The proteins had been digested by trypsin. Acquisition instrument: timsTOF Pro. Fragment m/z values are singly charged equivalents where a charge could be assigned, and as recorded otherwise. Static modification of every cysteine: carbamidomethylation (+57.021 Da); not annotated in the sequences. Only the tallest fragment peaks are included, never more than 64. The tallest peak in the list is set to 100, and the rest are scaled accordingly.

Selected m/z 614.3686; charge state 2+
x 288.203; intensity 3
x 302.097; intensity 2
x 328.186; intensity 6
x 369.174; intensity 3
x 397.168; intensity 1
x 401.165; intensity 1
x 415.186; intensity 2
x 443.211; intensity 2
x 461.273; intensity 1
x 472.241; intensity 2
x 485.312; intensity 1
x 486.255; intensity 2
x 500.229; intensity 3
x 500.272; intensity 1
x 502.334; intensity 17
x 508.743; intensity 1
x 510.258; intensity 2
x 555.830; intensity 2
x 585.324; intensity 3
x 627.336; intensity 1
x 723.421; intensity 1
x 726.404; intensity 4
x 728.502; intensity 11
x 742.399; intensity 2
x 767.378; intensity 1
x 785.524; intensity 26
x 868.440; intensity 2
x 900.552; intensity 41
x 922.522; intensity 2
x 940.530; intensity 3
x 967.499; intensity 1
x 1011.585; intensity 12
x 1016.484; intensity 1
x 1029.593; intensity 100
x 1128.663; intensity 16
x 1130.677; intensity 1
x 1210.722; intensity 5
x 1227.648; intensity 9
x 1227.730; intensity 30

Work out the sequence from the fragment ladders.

At charge 2+, a precursor m/z of 614.3686 gives a neutral mass of 1226.723 Da.

y ladder, read from the C-terminal end, beginning with water plus a proton (19.018):
y2 288.203: +269.185 = a gap, perhaps L/I + R
y? 502.334: +214.131 = a gap, perhaps L/I + T
y? 728.502: +226.168 = tentatively L/I + L/I
y? 785.524: +57.022 = G
y? 900.552: +115.028 = D
y? 1029.593: +129.041 = E
y? 1128.663: +99.070 = V
Whole peptide (MH+) minus the last y ion: 99.07 = V

From a start of one proton (1.007), the b ions read from the N-terminal end:
b? 328.186: +327.179 = a gap (residues unknown)
b? 443.211: +115.025 = D
b? 500.229: +57.018 = G
b? 726.404: +226.175 = tentatively L/I + L/I
b? 940.530: +214.126 = a gap, perhaps L/I + T
(MH+ - H2O) less the final b ion: 269.19 = a gap, perhaps L/I + R

Together the steps give VVEDG[226.175 Da][214.126 Da][269.185 Da], with each open stretch written as its mass.

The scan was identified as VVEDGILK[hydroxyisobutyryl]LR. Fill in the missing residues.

226.175 Da is IL, whose residues add up to 226.168.
214.126 Da is K[hydroxyisobutyryl], whose residues add up to 214.132.
269.185 Da is LR, whose residues add up to 269.185.
Peptide mass: 1226.723 Da (calculated).

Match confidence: very likely
Fragment annotation:
| m/z | ion |
|---|---|
| 1029.593 | y8 |
| 900.552 | y7 |
| 1227.730 | prec |
| 785.524 | y6 |
| 502.334 | y3 |
| 1128.663 | y9 |
| 1011.585 | y8-18 |
| 728.502 | y5 |
| 328.186 | b3 |
| 726.404 | b7 |
| 500.229 | b5 |
| 288.203 | y2 |
| 940.530 | b8 |
| 443.211 | b4 |
| 472.241 | a5 |
| 922.522 | b8-18 |
| 555.830 | y9-18(2+) |
| 302.097 | internal-EDG |
| 401.165 | internal-VEDG |
| 485.312 | y3-17 |